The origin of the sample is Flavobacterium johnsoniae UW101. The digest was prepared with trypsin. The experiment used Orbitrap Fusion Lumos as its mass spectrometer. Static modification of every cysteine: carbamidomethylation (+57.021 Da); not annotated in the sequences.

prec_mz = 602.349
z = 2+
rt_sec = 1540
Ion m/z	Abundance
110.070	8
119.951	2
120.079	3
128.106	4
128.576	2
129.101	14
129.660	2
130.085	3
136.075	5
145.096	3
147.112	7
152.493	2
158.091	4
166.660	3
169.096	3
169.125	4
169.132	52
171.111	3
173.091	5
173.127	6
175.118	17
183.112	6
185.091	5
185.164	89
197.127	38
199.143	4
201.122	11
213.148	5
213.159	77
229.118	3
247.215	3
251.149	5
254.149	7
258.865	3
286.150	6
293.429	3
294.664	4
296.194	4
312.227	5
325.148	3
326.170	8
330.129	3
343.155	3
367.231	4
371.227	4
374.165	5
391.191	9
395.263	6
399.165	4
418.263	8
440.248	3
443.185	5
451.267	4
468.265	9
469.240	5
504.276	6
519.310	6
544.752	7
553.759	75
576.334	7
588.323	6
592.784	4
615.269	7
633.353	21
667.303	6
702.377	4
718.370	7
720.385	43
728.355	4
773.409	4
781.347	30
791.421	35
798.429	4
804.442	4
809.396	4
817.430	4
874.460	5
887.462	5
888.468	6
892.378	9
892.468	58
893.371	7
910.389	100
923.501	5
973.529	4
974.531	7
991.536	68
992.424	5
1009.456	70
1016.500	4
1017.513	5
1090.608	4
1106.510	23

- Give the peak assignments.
  y1-H2O at 129.10, y1-NH3 at 130.09, y1 at 147.11, a2 at 185.16, b2 at 213.16, b3 at 312.23, int(VVTA) at 371.23, b4-H2O at 395.26, y4 at 418.26, y5 at 519.31, y6 at 576.33, y7 at 633.35, y8-H2O at 702.38, y8 at 720.39, y9-H2O at 773.41, y9 at 791.42, y10-H2O at 874.46, y10 at 892.47, y11-H2O at 973.53, y11 at 991.54, y12 at 1090.61

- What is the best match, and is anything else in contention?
  IVVTASGGTGTIK, 0.99

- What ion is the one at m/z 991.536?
  m/z 991.536 is identified as y11, representing the last 11 residues (VTASGGTGTIK), charge 1+.

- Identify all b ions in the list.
  b2 and b3.

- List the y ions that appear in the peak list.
  y1, y4, y5, y6, y7, y8, y9, y10, y11 and y12.

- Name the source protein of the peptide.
  SprB (sprB, A1E5U5), residues 6115 to 6127.